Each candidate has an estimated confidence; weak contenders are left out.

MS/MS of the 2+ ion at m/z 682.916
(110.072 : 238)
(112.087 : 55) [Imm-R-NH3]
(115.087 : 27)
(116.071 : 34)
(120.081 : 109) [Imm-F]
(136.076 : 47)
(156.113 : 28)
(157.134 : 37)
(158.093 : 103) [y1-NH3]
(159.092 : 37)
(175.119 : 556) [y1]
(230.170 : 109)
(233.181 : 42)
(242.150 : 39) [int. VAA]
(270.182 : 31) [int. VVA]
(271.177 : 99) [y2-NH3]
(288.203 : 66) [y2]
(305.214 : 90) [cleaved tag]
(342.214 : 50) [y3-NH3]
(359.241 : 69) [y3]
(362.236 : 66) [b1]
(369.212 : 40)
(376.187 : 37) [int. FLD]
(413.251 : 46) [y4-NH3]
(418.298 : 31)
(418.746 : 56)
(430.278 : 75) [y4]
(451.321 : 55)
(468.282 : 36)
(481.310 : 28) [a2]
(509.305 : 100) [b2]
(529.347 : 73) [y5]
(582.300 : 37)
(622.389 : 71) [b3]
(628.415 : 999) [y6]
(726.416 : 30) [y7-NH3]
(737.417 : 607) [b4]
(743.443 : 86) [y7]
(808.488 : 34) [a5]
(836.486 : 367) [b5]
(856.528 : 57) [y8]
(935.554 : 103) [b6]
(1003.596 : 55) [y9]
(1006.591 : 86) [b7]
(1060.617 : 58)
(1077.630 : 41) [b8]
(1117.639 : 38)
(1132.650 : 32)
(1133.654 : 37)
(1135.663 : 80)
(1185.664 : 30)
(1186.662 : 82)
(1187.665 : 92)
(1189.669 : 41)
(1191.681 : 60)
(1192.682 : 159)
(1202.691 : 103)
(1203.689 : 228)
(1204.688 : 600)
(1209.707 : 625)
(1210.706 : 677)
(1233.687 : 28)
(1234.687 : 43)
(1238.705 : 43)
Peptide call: (+304.21)-GFLDVVAALR
Match probability: 99%
Chemical formula: C57[13C]7H106N14[15N]2O16 | Bond coverage: 9 of 9 | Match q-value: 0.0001 | Precursor neutral mass: 1363.817 Da | Residues whose order the peaks leave open: none

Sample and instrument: Species sampled: Mus musculus. Experimental condition: run type: fraction series; material: liver; fraction: 15. Peptides were produced with trypsin as the protease. The fragmentation method was HCD, and the measurements were made on Orbitrap Exploris 480.